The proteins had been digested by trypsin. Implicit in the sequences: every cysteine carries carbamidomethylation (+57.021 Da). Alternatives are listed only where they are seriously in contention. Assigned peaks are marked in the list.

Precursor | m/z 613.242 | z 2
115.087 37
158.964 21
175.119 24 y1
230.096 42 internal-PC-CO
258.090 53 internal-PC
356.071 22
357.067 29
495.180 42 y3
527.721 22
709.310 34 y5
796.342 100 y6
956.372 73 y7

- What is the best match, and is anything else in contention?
  GDPCSTICCR
Reliability: 0.99
Other candidates: n/a

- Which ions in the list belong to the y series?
  y1, y3, y5, y6 and y7.

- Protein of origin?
  Phospholipase B-like 1 (Plbd1, Q5U2V4), residues 468 to 477 (shared; other genes: 1).